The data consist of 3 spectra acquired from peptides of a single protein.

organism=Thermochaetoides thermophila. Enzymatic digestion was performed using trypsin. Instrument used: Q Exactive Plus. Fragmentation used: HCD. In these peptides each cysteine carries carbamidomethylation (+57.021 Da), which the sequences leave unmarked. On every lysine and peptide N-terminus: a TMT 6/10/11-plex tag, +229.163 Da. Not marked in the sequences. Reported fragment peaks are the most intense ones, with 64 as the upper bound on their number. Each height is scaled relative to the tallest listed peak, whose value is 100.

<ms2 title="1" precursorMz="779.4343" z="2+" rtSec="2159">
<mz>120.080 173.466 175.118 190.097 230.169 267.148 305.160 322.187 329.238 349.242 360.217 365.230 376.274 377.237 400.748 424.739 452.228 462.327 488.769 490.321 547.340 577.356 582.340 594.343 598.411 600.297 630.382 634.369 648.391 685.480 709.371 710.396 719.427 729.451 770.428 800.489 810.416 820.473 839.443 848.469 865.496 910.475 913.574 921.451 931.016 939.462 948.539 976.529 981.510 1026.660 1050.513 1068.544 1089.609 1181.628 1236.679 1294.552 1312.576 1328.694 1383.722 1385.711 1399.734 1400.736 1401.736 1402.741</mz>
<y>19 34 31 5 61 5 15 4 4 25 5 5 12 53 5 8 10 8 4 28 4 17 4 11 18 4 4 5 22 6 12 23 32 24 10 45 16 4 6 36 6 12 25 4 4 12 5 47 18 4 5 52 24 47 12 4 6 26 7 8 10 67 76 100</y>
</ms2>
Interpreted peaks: 175.118 -> y_1; 322.187 -> y_2; 582.340 -> y_4; 710.396 -> y_5; 839.443 -> y_6; 910.475 -> y_7; 981.510 -> y_8; 1068.544 -> y_9; 1181.628 -> y_10; 377.237 -> b_1; 490.321 -> b_2; 577.356 -> b_3; 648.391 -> b_4; 719.427 -> b_5; 848.469 -> b_6; 976.529 -> b_7; 1089.609 -> b_8; 1236.679 -> b_9; 305.160 -> y_2-NH3; 452.228 -> y_3-NH3; 630.382 -> b_4-H2O; 349.242 -> a_1; 462.327 -> a_2; 820.473 -> a_6; 948.539 -> a_7; 770.428 -> prec-H2O 2+; 120.080 -> immonium F; 230.169 -> cleaved tag
Interpretation: FLSAAEQLFFR, 99%

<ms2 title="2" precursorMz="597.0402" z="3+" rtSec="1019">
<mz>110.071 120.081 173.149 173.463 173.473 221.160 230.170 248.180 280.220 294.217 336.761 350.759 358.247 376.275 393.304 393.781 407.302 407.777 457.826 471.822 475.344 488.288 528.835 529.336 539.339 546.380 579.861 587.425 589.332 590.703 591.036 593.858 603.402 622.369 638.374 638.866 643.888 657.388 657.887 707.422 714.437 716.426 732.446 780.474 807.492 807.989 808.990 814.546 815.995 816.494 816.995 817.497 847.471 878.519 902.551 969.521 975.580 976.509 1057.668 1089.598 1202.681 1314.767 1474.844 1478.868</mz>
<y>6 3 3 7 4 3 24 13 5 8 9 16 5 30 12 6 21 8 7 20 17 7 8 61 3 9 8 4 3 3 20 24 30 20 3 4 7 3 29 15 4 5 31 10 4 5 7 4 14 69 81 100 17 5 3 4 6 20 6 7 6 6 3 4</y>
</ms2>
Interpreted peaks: 376.275 -> y_1; 475.344 -> y_2; 546.380 -> y_3; 603.402 -> y_4; 732.446 -> y_5; 847.471 -> y_6; 976.509 -> y_7; 1089.598 -> y_8; 1202.681 -> y_9; 587.425 -> b_1; 294.217 -> b_1 2+; 350.759 -> b_2 2+; 407.302 -> b_3 2+; 471.822 -> b_4 2+; 1057.668 -> b_5; 529.336 -> b_5 2+; 593.858 -> b_6 2+; 622.369 -> b_7 2+; 1314.767 -> b_8; 657.887 -> b_8 2+; 707.422 -> b_9 2+; 714.437 -> y_5-H2O; 591.036 -> prec-H2O 3+; 230.170 -> cleaved tag
Interpretation: KLIEDEGAVK, 99%

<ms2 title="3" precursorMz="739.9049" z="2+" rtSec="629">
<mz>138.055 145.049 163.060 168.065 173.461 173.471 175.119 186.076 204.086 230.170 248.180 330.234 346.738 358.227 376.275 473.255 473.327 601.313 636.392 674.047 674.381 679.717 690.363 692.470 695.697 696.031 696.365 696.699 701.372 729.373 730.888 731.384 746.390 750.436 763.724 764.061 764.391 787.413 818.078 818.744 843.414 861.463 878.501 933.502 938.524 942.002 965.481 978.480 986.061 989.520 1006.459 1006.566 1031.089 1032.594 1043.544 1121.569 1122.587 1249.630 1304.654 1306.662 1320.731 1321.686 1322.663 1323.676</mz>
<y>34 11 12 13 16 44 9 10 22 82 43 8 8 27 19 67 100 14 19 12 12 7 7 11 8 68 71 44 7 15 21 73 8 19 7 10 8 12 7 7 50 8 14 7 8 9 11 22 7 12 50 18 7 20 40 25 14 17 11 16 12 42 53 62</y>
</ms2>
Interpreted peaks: 376.275 -> y_1; 473.327 -> y_2; 636.392 -> y_3; 750.436 -> y_4; 878.501 -> y_5; 1121.569 -> y_7; 358.227 -> b_1; 473.255 -> b_2; 601.313 -> b_3; 729.373 -> b_4; 843.414 -> b_5; 861.463 -> y_5-NH3; 989.520 -> y_6-NH3; 330.234 -> a_1; 701.372 -> a_4; 731.384 -> prec-NH3 2+; 230.170 -> cleaved tag
Interpretation: QDQQNYPK, 99%

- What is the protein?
  Bud site selection protein (CTHT_0035890, G0S724, Chaetomium thermophilum).

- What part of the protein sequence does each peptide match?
  FLSAAEQLFFR (177-187), QDQQNYPK (438-445), KLIEDEGAVK (650-659).

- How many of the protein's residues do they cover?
  Out of 694 residues, 29; that is 4%.